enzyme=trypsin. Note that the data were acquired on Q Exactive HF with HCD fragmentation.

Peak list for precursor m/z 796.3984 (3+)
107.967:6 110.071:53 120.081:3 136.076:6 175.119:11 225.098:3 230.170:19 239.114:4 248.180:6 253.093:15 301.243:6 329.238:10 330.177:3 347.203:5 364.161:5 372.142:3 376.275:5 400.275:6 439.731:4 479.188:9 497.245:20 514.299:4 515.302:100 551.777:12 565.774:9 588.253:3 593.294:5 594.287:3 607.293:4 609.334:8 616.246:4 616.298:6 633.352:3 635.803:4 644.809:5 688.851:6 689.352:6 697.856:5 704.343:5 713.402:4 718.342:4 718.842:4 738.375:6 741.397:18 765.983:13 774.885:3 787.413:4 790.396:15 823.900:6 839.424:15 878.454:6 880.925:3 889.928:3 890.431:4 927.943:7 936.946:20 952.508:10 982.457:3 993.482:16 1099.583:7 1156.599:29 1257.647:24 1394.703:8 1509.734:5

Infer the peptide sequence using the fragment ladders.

Precursor m/z = 796.3984, charge = 3+, neutral mass = 2386.173 Da.

y series, C-terminal residue first, counted from water plus a proton (19.018):
y1 175.119: +156.101 = R
y3 347.203: +172.084 = possibly A + T (order not shown)
y5 609.334: +262.131 = possibly V + Y (order not shown)
y6 738.375: +129.041 = E
y7 839.424: +101.049 = T
y8 952.508: +113.084 = L/I
y9 1099.583: +147.075 = F
y10 1156.599: +57.016 = G
y11 1257.647: +101.048 = T
y12 1394.703: +137.056 = H
y13 1509.734: +115.031 = D
MH+ exceeds the last y ion by 877.45, corresponding to an unassigned stretch

b ions read from the N-terminal end; the starting point is a proton (1.007):
b1 329.238: +328.231 = V with the terminal +229.16
b2 400.275: +71.037 = A
b3 515.302: +115.027 = D
b5 741.397: +226.095 = possibly E + P (order not shown)
b6 878.454: +137.057 = H
b7 993.482: +115.028 = D

These steps get as far as [TMT6plex]-VAD<gap 226.095>HDHTGFLTE<gap 262.131><gap 172.084>R, leaving the gaps open. Read L as L or I.

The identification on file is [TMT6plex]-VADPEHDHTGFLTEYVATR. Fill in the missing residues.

226.095: PE, 226.095 by calculation
262.131: YV, 262.132 by calculation
172.084: AT, 172.085 by calculation
The whole peptide comes to 2386.176 Da, against 2386.173 measured.

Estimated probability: 99%
Marked peaks:
- b(3), 515.30
- immonium H, 110.07
- y(10), 1156.60
- y(11), 1257.65
- b(7)++, 497.25
- y(16)++, 936.95
- whole tag, 230.17
- b(5), 741.40
- b(7), 993.48
- y(7), 839.42
- HD internal, 253.09
- prec-H2O+++, 790.40
- y(1), 175.12
- b(1), 329.24
- y(8), 952.51
- b(8)++, 565.77
- DPEH internal, 479.19
- y(5), 609.33
- y(12), 1394.70
- y(16)-H2O++, 927.94
- y(9), 1099.58
- a(1), 301.24
- y(12)-H2O++ M+1, 689.35
- y(12)-H2O++, 688.85
- b(9)++, 616.30
- b(2), 400.28
- y(14)++, 823.90
- b(6), 878.45
- immonium Y, 136.08
- y(6), 738.38
- b(10)++, 644.81
- y(3), 347.20
- y(12)++, 697.86
- y(13), 1509.73
- PEH internal, 364.16
- b(11)++ M+1, 718.84
- HT internal, 239.11
- b(9)-H2O++, 607.29
- b(14)++ M+1, 890.43
- b(6)++, 439.73
- b(10)-H2O++, 635.80
- a(5), 713.40
- PEHDH internal, 616.25
- b(11)++, 718.34
- HD-CO internal, 225.10
- b(14)-H2O++, 880.93
- y(3)-NH3, 330.18
- b(12)++, 774.89
- b(14)++, 889.93
- immonium F, 120.08